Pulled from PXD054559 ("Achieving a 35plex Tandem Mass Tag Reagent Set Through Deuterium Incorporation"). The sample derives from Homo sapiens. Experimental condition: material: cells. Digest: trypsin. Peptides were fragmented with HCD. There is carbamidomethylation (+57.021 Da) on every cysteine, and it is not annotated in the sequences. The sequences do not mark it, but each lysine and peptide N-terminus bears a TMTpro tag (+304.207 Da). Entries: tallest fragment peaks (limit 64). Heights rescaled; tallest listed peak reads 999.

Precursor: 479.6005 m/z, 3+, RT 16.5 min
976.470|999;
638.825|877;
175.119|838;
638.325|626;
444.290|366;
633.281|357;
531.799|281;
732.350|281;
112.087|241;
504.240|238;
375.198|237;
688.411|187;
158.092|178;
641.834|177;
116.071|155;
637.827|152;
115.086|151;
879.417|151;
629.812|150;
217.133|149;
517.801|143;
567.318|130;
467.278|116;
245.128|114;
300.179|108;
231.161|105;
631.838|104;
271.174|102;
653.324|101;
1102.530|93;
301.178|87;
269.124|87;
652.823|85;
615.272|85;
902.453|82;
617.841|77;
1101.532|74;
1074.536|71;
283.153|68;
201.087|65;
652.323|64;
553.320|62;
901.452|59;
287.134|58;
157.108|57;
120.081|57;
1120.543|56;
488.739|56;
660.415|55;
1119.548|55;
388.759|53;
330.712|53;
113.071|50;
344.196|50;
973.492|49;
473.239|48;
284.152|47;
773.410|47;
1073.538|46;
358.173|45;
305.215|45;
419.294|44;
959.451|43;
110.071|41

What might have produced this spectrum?
1. RPFVEEAER, probability 99%

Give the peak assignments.
immonium R-NH3 = 112.087 | immonium F = 120.081 | y1-H2O = 157.108 | y1-NH3 = 158.092 | y1 = 175.119 | int EA = 201.087 | int PF-CO = 217.133 | b1^2 = 231.161 | int PF = 245.128 | b2-NH3^2 = 271.174 | y2-NH3 = 287.134 | whole tag = 305.215 | int PFV = 344.196 | y3-NH3 = 358.173 | y3 = 375.198 | b5^2 = 467.278 | int PFVE = 473.239 | y8^2 = 488.739 | y4 = 504.240 | b6^2 = 531.799 | b7^2 = 567.318 | y5-H2O = 615.272 | b8^2 = 631.838 | y5 = 633.281 | b3-NH3 = 688.411 | y6 = 732.350 | y7 = 879.417 | y8-NH3 = 959.451 | y8 = 976.470